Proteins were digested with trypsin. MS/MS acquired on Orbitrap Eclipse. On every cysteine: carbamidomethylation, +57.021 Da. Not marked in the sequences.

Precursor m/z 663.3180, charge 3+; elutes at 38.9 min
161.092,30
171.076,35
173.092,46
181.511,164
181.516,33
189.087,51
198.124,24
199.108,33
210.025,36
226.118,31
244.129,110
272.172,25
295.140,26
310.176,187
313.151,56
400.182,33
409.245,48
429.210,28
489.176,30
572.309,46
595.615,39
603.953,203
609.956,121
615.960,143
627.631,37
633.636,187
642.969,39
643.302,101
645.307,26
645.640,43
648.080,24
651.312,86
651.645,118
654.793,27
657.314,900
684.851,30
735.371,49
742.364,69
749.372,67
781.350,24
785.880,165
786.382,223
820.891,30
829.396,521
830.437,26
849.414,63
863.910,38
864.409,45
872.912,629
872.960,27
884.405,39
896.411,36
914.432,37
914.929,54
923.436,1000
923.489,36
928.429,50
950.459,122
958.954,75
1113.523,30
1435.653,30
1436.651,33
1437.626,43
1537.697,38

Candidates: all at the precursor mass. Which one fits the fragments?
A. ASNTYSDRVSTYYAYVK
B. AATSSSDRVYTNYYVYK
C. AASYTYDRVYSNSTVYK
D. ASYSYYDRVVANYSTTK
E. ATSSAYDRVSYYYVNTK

(B)
Match counts for b and y ions: 2 for A, 15 for B, 5 for C, 1 for D and 4 for E.

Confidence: 99%
Fragment ions:
- 923.436: y15(2+)
- 657.314: parent-H2O(3+)
- 872.912: y14(2+)
- 829.396: y13(2+)
- 786.382: y12(2+) 13C
- 310.176: y2
- 785.880: y12(2+)
- 615.960: y15(3+)
- 950.459: y7
- 244.129: b3
- 958.954: y16(2+)
- 742.364: y11(2+)
- 849.414: y6
- 313.151: b4-H2O
- 914.929: y15-NH3(2+)
- 189.087: int(TS)
- 735.371: y5
- 409.245: y3
- 173.092: int(AT)
- 572.309: y4
- 864.409: y14-H2O(2+) 13C
- 863.910: y14-H2O(2+)
- 914.432: y15-H2O(2+)
- 171.076: int(TS-H2O)
- 400.182: b5-H2O
- 226.118: b3-H2O
- 820.891: y13-NH3(2+)
- 161.092: int(TS-CO)
- 684.851: y10(2+)
- 1113.523: y8
- 429.210: b9-H2O(2+)
- 781.350: b14-H2O(2+)